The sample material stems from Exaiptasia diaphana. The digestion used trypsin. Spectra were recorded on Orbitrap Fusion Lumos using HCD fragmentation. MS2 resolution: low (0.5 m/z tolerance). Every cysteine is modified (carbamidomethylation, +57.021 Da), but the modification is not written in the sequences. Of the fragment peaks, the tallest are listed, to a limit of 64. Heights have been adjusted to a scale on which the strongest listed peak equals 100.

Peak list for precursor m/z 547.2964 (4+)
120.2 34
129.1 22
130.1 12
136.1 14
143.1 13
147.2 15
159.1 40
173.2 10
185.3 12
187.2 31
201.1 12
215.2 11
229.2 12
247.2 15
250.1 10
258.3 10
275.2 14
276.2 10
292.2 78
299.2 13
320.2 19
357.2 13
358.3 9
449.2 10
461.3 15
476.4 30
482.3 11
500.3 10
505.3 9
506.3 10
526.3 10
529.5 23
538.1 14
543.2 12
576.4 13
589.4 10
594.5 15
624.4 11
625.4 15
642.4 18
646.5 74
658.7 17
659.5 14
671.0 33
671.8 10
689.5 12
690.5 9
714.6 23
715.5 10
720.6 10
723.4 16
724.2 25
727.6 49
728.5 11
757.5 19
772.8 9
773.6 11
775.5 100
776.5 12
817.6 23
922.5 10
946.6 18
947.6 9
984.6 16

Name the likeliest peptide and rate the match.
QKSAQVVEELQEQLDSVKK (confidence 0.99)

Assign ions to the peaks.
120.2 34 ?
129.1 22 y1-H2O or b2²⁺
130.1 12 ?
136.1 14 ?
143.1 13 ?
147.2 15 y1
159.1 40 ?
173.2 10 ?
185.3 12 ?
187.2 31 ?
201.1 12 ?
215.2 11 ?
229.2 12 a2
247.2 15 ?
250.1 10 ?
258.3 10 y2-NH3
275.2 14 y2
276.2 10 ?
292.2 78 ?
299.2 13 ?
320.2 19 ?
357.2 13 ?
358.3 9 ?
449.2 10 ?
461.3 15 y4
476.4 30 ?
482.3 11 ?
500.3 10 b9²⁺
505.3 9 ?
506.3 10 ?
526.3 10 b5-NH3
529.5 23 ?
538.1 14 y9²⁺
543.2 12 ?
576.4 13 y5
589.4 10 ?
594.5 15 y10²⁺
624.4 11 b6-H2O
625.4 15 b6-NH3
642.4 18 b6
646.5 74 ?
658.7 17 ?
659.5 14 ?
671.0 33 ?
671.8 10 ?
689.5 12 y6
690.5 9 ?
714.6 23 ?
715.5 10 ?
720.6 10 ?
723.4 16 y12²⁺ or b7-H2O
724.2 25 ?
727.6 49 ?
728.5 11 ?
757.5 19 ?
772.8 9 ?
773.6 11 ?
775.5 100 ?
776.5 12 ?
817.6 23 y7
922.5 10 ?
946.6 18 y8
947.6 9 y8+i
984.6 16 ?